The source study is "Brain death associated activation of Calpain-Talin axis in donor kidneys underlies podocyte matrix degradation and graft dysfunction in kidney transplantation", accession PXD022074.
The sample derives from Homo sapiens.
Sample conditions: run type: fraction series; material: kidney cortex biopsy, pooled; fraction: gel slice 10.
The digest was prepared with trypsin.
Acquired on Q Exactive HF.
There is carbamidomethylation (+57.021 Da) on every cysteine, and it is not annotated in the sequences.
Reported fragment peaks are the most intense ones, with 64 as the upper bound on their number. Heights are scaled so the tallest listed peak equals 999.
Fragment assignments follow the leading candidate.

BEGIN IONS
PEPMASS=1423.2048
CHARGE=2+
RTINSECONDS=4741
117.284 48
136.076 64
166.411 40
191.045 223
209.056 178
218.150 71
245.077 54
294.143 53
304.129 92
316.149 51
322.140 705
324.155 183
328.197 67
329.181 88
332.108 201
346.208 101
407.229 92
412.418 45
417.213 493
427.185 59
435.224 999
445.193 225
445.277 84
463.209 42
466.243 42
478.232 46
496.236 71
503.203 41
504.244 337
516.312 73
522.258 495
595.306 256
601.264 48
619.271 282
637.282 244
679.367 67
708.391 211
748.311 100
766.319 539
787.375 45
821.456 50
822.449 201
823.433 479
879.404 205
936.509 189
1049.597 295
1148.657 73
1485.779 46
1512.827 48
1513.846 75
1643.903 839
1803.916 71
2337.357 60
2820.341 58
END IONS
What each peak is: y2 (218.15), y3 (346.21), y4 (445.28), y5 (516.31), y6 (679.37), y8 (823.43), y9 (936.51), y10 (1049.60), y11 (1148.66), y16 (1643.90), y16²⁺ (822.45), y17 (1803.92), b2 (209.06), b3 (322.14), b4 (435.22), b5 (522.26), b6 (637.28), b7 (766.32), b8 (879.40), y3-H2O (328.20), y3-NH3 (329.18), b2-H2O (191.05), b3-H2O (304.13), b4-H2O (417.21), b5-H2O (504.24), b6-H2O (619.27), b7-H2O (748.31), a3 (294.14), a4 (407.23), int. DE (245.08), int. LSD (316.15), int. PPE (324.16), int. SDE (332.11), int. LSDE (445.19), int. PPETA (496.24), int. PPETAV (595.31), Y immonium (136.08)
What it could be:
* EGILSDEIYCPPETAVLLGSYAVQAK and a sodium ion in place of a proton (+21.982 Da), position not fixed by the fragments (confidence 90%)
Protein: Ezrin (EZR, P15311)
Location: 108-133
Organism: Homo sapiens